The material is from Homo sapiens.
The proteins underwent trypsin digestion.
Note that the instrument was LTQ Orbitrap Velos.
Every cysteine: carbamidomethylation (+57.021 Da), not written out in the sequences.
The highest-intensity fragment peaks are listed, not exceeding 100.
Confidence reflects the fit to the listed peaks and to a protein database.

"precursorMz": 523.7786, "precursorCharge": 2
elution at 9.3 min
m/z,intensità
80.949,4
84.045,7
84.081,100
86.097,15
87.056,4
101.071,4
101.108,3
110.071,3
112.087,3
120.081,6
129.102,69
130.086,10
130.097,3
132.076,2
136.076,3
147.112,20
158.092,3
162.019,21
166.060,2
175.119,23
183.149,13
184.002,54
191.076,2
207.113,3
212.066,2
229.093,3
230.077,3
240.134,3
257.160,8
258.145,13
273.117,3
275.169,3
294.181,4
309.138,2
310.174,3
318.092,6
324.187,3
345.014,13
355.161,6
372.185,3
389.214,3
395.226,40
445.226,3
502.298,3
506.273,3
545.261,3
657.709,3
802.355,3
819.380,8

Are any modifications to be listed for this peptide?
Negative.

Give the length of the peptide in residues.
It contains 9 residues.

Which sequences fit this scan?
KVDSDLNQK
Match confidence: confident, 99%

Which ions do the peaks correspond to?
84.045 [imm Q-NH3] | 84.081 [imm K-NH3] | 86.097 [imm L/I] | 87.056 [imm N] | 101.071 [imm Q] | 101.108 [a1] | 129.102 [y1-H2O] | 130.086 [y1-NH3] | 147.112 [y1] | 257.160 [y2-H2O] | 258.145 [y2-NH3] | 275.169 [y2] | 372.185 [y3-NH3] | 389.214 [y3] | 502.298 [y4] | 545.261 [b5] | 802.355 [y7-NH3] | 819.380 [y7]

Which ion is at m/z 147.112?
m/z: 147.112 | Ion: y1 | Description: the last residue (K), charge 1+